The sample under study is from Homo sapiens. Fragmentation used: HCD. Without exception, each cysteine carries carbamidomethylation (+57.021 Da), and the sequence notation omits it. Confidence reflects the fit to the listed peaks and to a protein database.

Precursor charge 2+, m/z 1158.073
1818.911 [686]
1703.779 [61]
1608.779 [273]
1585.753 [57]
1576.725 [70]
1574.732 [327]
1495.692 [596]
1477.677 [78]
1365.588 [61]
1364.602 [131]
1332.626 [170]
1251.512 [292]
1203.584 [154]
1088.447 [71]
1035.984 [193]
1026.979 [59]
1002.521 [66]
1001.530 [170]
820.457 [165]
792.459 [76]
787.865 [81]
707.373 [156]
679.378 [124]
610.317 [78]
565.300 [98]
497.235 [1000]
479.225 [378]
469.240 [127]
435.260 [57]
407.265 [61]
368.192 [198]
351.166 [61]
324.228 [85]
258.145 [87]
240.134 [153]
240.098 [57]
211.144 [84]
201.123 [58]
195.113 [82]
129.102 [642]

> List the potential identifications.
(-17.03)-QQKEPLIYESDRDGAIEDII
Confidence: 99%

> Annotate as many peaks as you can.
int(PL) (211.144), b2 (240.098), int(KE-H2O) (240.134), int(KE) (258.145), int(PLI) (324.228), b3-NH3 (351.166), b3 (368.192), a4 (469.240), b4-H2O (479.225), b4 (497.235), a6 (679.378), b6 (707.373), a7 (792.459), b7 (820.457), y9 (1001.530), b18-H2O++ (1026.979), b18++ (1035.984), y11 (1203.584), y12 (1332.626), y13-H2O (1477.677), y13 (1495.692), b13 (1585.753), y14 (1608.779), y16 (1818.911)

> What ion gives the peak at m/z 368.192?
That peak, m/z 368.192, is b3: the first 3 residues (QQK), charge 1+.

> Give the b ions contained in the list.
b2, b3, b4, b6, b7, b13 and b18.

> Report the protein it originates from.
Formin-like protein 1 (FMNL1, O95466), residues 1050 to 1069.